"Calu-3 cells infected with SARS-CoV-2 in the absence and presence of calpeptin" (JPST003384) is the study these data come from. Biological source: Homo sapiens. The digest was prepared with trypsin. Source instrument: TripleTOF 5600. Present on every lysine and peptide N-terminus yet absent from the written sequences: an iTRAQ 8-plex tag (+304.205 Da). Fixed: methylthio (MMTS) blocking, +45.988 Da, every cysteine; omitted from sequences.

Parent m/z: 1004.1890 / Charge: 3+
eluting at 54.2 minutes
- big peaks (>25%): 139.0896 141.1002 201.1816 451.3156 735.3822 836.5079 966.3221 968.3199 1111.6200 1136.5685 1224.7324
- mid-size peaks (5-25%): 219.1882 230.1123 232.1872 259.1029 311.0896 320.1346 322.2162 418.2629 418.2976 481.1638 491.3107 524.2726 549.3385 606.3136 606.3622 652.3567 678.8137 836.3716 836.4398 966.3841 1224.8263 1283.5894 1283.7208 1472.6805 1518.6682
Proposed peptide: SVDETTQAM[+15.9949]AFDGIIFQGQSLK (0.90)
Elemental formula: C118[13C]14H212N32[15N]2O43S | Calculated monoisotopic mass: 3009.5579 Da | Cleavages seen: 9 of 21 | Taxon: Homo sapiens | Order not shown by the fragments: S1-V2, D3-E4, T6-A8, A10-I14, F16-Q17, G18-L21
Fragment assignments:
y1+: 451.3156
y5+: 836.5079
y7+: 1111.6200
y8+: 1224.7324
b2+: 491.3107
b4+: 735.3822
b5+: 836.4398
b8+: 1136.5685
b9+: 1283.5894